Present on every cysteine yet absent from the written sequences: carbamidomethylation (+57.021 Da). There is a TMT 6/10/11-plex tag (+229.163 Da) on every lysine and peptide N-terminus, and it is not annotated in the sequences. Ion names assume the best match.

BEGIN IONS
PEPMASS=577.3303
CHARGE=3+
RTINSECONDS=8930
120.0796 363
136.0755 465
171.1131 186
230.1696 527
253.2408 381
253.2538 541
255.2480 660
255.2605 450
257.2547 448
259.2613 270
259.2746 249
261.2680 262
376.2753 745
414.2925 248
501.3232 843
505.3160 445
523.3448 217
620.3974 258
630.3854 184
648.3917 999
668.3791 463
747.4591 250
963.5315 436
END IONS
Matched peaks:
| m/z | ion |
|---|---|
| 376.28 | y1 |
| 505.32 | y2 |
| 668.38 | y3 |
| 414.29 | b2 |
| 501.32 | b3 |
| 648.39 | b4 |
| 747.46 | b5 |
| 963.53 | b7 |
| 630.39 | b4-H2O |
| 620.40 | a4 |
| 120.08 | imm. F |
| 136.08 | imm. Y |
| 230.17 | tag ion |
Candidate: ALSFVTDVYEK - 0.99
Mass error: -0.8 ppm
Share of listed intensity explained: 63%
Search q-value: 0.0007
From protein: UDP-glucose:glycoprotein glucosyltransferase (MGAL_10B055210, A0A8B6CDP2)
Observed mass: 1728.969 Da

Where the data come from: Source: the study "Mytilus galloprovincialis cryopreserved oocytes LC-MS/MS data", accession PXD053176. The sample was sourced from Mytilus galloprovincialis. Cleaved with trypsin. The instrument in this experiment was LTQ Orbitrap Elite.